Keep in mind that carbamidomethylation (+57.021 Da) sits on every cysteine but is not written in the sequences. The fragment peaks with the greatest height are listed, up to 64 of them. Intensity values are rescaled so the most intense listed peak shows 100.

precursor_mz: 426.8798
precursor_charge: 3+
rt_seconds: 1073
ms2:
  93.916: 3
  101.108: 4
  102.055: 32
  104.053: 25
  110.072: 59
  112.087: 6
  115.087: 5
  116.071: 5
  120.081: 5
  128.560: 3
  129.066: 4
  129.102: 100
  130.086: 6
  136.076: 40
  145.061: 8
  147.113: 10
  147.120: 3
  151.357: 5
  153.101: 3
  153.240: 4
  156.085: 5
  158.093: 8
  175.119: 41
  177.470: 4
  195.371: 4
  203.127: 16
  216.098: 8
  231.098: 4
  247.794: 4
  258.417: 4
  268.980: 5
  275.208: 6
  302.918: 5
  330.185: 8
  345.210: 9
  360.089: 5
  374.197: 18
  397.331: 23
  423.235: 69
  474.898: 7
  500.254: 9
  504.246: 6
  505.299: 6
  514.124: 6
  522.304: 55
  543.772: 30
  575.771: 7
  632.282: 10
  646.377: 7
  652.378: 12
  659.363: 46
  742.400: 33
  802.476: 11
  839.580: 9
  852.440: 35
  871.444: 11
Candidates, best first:
1. KSGAEM[+15.9949]HVFTR	0.99
Theoretical neutral mass: 1277.6187 Da
Explained intensity: 51%
Backbone bonds with an ion: 5 of 10
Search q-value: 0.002
Measured neutral mass: 1277.618 Da
Residues the ladder does not order: S2-M6, F9-T10
Peaks accounted for:
423.235  y(3)
110.072  Imm-H
522.304  y(4)
659.363  y(5)
175.119  y(1)
742.400  y(6)-CH4SO
102.055  Imm-E
543.772  y(10)-CH4SO++
104.053  Imm-M
871.444  y(7)-CH4SO
216.098  internal-SGA
330.185  y(5)++
158.093  y(1)-NH3
575.771  y(10)++
112.087  Imm-R-NH3
120.081  Imm-F
101.108  a(1)

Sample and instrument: The sample: organism: Treponema phagedenis; material: cell pellet. The protease here was trypsin. Instrument for these spectra: Q Exactive.